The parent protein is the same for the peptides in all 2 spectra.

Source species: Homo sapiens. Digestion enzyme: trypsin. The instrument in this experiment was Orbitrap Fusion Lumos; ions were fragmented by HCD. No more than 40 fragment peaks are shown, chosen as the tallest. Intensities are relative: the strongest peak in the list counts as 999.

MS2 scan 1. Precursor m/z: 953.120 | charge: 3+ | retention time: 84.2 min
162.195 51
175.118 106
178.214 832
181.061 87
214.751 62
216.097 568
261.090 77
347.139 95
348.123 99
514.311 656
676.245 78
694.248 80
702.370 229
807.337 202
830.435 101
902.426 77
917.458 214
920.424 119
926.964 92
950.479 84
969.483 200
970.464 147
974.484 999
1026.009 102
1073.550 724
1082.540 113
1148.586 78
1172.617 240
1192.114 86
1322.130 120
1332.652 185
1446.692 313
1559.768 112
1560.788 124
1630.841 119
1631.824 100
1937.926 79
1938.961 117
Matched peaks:
y1 +R 175.118
y3 +PK[GG] 514.311
y5 +GM 702.370
y6 +Q 830.435
y7 +S 917.458
y8 +G 974.484
y9 +V 1073.550
y10 +V 1172.617
y11 +C[Carbamidomethyl] 1332.652
y12 +N 1446.692
y13 +L 1559.768
y14 +A 1630.841
y17 +SGY 1937.926
y17^2+ 969.483
y18^2+ +I 1026.009
y19^2+ +L 1082.540
b2 +SQ 216.097
b3 +M 347.139
b6 +ESM 694.248
b7 +L 807.337
b8 +I 920.424
b6-H2O 676.245
b8-H2O 902.426
internal ME 261.090
internal MES 348.123
Peptide matches:
#1 SQMESMLISGYALNC[Carbamidomethyl]VVGSQGMPK[GG]R, probability 99%

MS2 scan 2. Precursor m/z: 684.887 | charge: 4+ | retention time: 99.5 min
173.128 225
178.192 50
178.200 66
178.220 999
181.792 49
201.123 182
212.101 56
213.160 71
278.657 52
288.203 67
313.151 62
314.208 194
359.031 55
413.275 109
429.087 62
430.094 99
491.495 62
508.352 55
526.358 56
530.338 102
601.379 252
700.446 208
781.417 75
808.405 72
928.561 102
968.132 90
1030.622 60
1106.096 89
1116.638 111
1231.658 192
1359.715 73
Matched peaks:
y2 +LR 288.203
y3 +K[GG] 530.338
y4 +A 601.379
y5 +V 700.446
y7 +DL 928.561
y9 +ST 1116.638
y10 +D 1231.658
y11 +Q 1359.715
y20^2+ 1106.096
b2 +SL 201.123
b3 +L 314.208
b4 +V 413.275
b5 +I 526.358
b5-H2O 508.352
a2 173.128
internal PN 212.101
internal LV 213.160
internal PNT 313.151
Peptide matches:
#1 SLLVIPNTLAVNAAQDSTDLVAK[GG]LR, probability 99%

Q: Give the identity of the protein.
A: T-complex protein 1 subunit alpha (TCP1, P17987).

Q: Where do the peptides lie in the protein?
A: SQMESMLISGYALNCVVGSQGMPKR (204-228), SLLVIPNTLAVNAAQDSTDLVAKLR (444-468).

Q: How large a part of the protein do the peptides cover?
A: 50 of 556 residues covered (9%).